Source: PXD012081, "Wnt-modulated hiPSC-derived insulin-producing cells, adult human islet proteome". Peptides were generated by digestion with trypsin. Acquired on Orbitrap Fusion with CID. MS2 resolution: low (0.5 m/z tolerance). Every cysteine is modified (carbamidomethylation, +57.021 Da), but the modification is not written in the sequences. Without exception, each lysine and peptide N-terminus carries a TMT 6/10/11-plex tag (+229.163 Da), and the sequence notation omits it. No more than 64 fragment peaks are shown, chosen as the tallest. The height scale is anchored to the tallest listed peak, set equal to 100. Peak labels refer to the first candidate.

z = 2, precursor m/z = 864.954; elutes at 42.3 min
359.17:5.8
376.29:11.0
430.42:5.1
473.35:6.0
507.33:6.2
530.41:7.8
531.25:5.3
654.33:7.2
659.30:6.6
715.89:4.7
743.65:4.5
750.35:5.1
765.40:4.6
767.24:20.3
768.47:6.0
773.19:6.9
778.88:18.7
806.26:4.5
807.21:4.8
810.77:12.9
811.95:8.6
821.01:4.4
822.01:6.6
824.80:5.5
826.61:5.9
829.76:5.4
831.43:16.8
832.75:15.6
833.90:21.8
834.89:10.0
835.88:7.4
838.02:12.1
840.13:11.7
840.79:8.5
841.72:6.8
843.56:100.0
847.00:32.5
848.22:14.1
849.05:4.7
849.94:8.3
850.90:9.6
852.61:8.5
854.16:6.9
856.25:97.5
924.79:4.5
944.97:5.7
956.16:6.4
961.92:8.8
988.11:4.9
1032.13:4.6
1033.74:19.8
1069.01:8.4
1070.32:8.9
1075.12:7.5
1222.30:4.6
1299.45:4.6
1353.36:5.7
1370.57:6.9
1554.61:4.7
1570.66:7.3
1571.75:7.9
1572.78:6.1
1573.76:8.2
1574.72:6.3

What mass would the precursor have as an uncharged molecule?
Applying (m/z − 1.00728) × 2 yields 1727.893 Da.

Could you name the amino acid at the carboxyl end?
The residue is lysine (K).

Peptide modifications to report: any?
None.

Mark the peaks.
[(376.29, "y1"), (507.33, "y2"), (654.33, "y3"), (1070.32, "y7"), (1370.57, "y10"), (430.42, "b2"), (659.30, "b4"), (765.40, "y4-17"), (843.56, "b6-17"), (856.25, "prec-18(2+)")]

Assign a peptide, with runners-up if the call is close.
* EATQNSSQFMK: 0.99

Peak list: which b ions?
b2 and b4.

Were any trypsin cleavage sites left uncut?
No missed cleavages.

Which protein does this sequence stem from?
TAF6-like RNA polymerase II p300/CBP-associated factor-associated factor 65 kDa subunit 6L (TAF6L, Q9Y6J9), residues 46 to 56.